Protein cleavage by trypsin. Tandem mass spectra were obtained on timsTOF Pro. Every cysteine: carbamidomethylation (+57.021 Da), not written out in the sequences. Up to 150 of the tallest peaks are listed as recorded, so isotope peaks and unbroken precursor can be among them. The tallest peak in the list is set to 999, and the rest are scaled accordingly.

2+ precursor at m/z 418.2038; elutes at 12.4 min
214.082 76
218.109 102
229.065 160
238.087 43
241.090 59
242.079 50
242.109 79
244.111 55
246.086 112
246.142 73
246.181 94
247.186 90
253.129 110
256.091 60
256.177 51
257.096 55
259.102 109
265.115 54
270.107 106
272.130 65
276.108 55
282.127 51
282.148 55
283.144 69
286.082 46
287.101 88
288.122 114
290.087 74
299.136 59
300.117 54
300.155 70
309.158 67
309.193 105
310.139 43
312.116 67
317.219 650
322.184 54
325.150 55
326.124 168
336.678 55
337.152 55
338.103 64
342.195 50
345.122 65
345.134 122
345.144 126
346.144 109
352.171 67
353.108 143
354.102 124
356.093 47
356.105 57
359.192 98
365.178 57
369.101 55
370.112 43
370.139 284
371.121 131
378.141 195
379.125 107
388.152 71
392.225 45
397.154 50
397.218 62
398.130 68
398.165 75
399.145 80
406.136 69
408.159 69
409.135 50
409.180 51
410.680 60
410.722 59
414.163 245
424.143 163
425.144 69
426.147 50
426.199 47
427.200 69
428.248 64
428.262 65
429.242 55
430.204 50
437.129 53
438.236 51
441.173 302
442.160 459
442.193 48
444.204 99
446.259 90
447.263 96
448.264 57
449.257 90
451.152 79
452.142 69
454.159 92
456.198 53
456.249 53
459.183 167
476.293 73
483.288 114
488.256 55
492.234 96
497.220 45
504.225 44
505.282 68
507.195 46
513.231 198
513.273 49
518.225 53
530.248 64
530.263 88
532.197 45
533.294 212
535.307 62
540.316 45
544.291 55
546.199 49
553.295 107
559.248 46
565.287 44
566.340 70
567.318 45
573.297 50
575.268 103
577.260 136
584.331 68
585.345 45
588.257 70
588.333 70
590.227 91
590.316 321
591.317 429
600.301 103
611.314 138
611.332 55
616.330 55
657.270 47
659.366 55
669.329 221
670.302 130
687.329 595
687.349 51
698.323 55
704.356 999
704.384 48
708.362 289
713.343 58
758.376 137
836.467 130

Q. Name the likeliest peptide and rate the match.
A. MNGSEAVK
Reliability: 99%
Runners-up: -

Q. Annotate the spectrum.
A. 246.181 is y2 +VK, 317.219 is y3 +A, 446.259 is y4 +E, 533.294 is y5 +S, 590.316 is y6 +G, 704.356 is y7 +N, 246.086 is b2 +MN, 590.227 is b6, 428.248 is y4-H2O, 429.242 is y4-NH3, 573.297 is y6-NH3, 687.329 is y7-NH3, 229.065 is b2-NH3, 286.082 is b3-NH3, 259.102 is internal NGS, 270.107 is internal SEA-H2O, 288.122 is internal SEA, 300.155 is internal EAV, 345.144 is internal GSEA

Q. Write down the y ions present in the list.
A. y2, y3, y4, y5, y6 and y7.